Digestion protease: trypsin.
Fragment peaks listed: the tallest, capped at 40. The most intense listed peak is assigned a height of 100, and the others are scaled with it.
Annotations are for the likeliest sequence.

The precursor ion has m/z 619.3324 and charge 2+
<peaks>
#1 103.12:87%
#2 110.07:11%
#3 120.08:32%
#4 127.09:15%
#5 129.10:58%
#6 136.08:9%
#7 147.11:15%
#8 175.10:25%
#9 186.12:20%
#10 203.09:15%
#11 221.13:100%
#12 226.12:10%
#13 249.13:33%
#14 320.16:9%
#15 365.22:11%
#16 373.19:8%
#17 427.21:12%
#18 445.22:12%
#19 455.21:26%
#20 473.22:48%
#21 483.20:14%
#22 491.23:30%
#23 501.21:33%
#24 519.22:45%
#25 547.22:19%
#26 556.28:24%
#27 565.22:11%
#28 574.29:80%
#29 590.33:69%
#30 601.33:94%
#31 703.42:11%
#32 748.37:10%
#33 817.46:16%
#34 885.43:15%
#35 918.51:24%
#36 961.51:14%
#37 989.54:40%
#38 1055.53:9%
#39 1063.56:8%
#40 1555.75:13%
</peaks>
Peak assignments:
| m/z | ion |
|---|---|
| 120.08 | imm. F |
| 221.13 | a(2) |
| 249.13 | b(2) |
| 320.16 | b(3) |
| 365.22 | y(3) |
| 373.19 | internal-PQF |
| 590.33 | y(5) |
| 703.42 | y(6) |
| 817.46 | y(7) |
| 918.51 | y(8) |
| 989.54 | y(9) |
Match: TFATNLPQFAK
How sure: 99%
Mods: none | Theoretical neutral mass: 1236.6503 Da | Mass error: -0.0 ppm | Explained intensity: 31% | Backbone bonds with an ion: 6 of 10 | Precursor neutral mass: 1236.650 Da | Order taken from the database: T1-F2, P7-Q8, F9-K11
Probably mixed in: AMVPSGASTGIHEALEMR/3 at m/z 619.64, with b(2) 203.09, y(6) 748.37, y(7) 885.43, y(9) 1055.53, y(15) 1555.75